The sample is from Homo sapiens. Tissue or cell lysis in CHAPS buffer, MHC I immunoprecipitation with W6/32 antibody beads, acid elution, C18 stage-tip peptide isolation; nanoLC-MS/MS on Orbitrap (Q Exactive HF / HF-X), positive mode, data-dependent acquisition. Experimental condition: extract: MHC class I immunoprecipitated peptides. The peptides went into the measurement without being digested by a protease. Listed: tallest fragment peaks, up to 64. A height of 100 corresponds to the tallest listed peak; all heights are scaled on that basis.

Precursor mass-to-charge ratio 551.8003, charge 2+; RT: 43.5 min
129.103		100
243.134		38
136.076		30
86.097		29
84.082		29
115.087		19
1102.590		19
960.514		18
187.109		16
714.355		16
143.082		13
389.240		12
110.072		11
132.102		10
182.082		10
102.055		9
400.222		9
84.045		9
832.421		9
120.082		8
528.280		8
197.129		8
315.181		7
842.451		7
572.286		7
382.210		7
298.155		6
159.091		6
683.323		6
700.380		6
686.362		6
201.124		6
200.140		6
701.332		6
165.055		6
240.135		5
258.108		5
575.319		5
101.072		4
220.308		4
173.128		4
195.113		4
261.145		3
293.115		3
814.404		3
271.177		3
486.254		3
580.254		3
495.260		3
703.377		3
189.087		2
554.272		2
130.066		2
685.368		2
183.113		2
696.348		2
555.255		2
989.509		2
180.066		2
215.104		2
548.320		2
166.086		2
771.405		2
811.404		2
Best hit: AAKEQWKEL, 99%
Theoretical neutral mass: 1101.5819 Da
Mass error: +3.8 ppm
Explained intensity: 52%
Cleavages seen: 7 of 8
Taxon: Homo sapiens
Order not fixed by the main ion series: none
Peak identities: 132.102 -> y1, 261.145 -> y2, 389.240 -> y3, 575.319 -> y4, 703.377 -> y5, 832.421 -> y6, 960.514 -> y7, 143.082 -> b2, 271.177 -> b3, 400.222 -> b4, 528.280 -> b5, 714.355 -> b6, 842.451 -> b7, 486.254 -> b8(2+), 243.134 -> y2-H2O, 685.368 -> y5-H2O, 814.404 -> y6-H2O, 382.210 -> b4-H2O, 696.348 -> b6-H2O, 115.087 -> a2, 686.362 -> a6, 1102.590 -> p, 572.286 -> int. KEQW, 84.045 -> imm(E-H2O), 84.082 -> imm(K-NH3), 86.097 -> imm(L/I), 101.072 -> imm(Q), 102.055 -> imm(E), 159.091 -> imm(W)